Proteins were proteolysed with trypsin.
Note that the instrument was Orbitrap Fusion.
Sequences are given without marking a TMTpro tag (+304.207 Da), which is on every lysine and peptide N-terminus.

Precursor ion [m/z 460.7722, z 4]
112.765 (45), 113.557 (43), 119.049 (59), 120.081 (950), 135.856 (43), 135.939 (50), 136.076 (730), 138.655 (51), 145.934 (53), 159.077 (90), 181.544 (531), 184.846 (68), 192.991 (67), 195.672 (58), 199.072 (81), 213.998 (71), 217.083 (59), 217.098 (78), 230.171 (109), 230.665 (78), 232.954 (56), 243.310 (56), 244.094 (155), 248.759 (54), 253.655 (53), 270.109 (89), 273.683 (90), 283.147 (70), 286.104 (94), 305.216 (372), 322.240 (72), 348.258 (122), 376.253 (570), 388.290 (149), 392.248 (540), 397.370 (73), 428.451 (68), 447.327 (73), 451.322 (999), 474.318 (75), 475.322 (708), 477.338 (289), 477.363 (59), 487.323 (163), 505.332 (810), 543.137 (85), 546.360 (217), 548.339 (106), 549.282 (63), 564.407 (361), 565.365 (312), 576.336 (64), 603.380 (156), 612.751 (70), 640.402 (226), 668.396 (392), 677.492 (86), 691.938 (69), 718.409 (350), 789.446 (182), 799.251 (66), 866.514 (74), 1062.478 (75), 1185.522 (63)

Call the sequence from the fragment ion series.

The precursor, m/z 460.7722 with charge state 4+, has neutral mass 1839.060 Da.

From the C-terminus, the y series, with water plus one proton (19.018) as its origin:
y1 451.322: +432.304 = K(+304.21)
y2 564.407: +113.085 = L/I
y3 677.492: +113.085 = L/I
End of the y ladder to MH+: 1162.57 = residues not identified by this step

Reading from the N-terminal end, the b series starts at a proton (1.007):
b1 376.253: +375.246 = A with the terminal +304.21
b2 475.322: +99.069 = V
b3 546.360: +71.038 = A
b4 603.380: +57.020 = G
b5 718.409: +115.029 = D
b6 789.446: +71.037 = A

b 789.446 plus y 677.492 differs from the neutral mass plus two protons by 374.14 = residues not identified by this step

Reading, N- to C-terminus: AVAGDA{374.14}LLK (unresolved stretches are given as masses). Each L may be isoleucine.

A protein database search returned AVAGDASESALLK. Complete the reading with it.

374.14: SESA, 374.144 by calculation
The peptide's calculated mass is 1839.060 Da.

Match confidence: 99%
Peak labels: 244.094 internal AGD | 305.216 tag ion | 348.258 a1 | 376.253 b1 | 447.327 a2 | 451.322 y1 | 475.322 b2 | 546.360 b3 | 564.407 y2 | 603.380 b4 | 677.492 y3 | 718.409 b5 | 789.446 b6